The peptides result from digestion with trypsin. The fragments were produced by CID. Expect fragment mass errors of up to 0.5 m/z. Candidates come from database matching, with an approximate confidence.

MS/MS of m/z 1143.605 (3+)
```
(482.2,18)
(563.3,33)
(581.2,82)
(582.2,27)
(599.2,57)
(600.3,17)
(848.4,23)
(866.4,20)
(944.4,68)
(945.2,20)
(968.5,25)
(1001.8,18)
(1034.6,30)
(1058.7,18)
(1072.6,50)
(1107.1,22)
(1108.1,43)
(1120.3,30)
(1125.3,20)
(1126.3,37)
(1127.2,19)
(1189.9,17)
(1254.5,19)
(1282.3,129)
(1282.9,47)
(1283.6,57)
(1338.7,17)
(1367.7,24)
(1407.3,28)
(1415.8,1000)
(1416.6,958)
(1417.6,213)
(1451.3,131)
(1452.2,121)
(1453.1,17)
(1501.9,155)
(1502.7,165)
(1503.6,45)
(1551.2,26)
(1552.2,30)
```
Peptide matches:
1) TLLVTAPGLGQYVSGAILFEETLYQSTTDGKR [90%]
PTMs: none
Calculated mass: 3427.7875 Da
Bonds covered: 6 of 31
Precursor neutral mass: 3427.793 Da
Fragment ions:
581.2  b6-18
582.2  b6-18+i
599.2  b6
600.3  b6+i
848.4  b9-18
866.4  b9
944.4  y26^3
1108.1  y20^2
1282.3  y23^2
1415.8  y26^2
1451.3  y27^2
1501.9  y28^2
1551.2  y29^2